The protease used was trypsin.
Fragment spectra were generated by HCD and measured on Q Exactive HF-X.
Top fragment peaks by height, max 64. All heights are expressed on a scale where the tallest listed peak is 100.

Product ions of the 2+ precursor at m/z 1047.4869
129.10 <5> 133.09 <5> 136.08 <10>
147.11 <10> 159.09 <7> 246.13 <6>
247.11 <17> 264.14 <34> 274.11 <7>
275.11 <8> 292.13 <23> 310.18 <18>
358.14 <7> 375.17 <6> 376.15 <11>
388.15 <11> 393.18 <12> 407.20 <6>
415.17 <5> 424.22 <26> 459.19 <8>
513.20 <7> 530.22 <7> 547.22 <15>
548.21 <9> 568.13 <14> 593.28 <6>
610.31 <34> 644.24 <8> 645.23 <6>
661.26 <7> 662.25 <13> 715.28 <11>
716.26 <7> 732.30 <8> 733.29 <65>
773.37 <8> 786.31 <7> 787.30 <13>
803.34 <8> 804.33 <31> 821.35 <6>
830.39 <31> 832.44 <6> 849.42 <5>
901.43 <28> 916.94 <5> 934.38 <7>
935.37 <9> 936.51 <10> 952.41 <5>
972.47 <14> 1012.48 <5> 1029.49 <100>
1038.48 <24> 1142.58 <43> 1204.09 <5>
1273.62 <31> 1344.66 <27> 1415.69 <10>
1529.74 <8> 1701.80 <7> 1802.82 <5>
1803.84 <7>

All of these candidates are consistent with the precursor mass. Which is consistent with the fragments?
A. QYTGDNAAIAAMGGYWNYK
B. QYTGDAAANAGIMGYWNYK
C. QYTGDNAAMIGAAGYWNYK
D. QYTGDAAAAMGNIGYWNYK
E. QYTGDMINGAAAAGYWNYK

(C)

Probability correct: 0.99
Peak identities:
y9: 1029.49
b7-NH3: 733.29
y10: 1142.58
a2: 264.14
y4: 610.31
y6: 830.39
y11: 1273.62
b8-NH3: 804.33
y7: 901.43
y12: 1344.66
y3: 424.22
parent-H2O(2+): 1038.48
b2: 292.13
y2: 310.18
b5-H2O: 547.22
y8: 972.47
b6-NH3: 662.25
b3: 393.18
TGDN internal: 388.15
b3-NH3: 376.15
imm Y: 136.08
y13: 1415.69
y1: 147.11
b5-NH3: 548.21
b9-NH3: 935.37
y5: 773.37
b7-H2O: 732.30
b8-H2O: 803.34
y14: 1529.74
b2-NH3: 275.11
b6-H2O: 661.26
GDNA internal: 358.14
imm W: 159.09
y16: 1701.80
b9-H2O: 934.38
b3-H2O: 375.17
y3-NH3: 407.20
y4-NH3: 593.28
b8: 821.35
y1-H2O: 129.10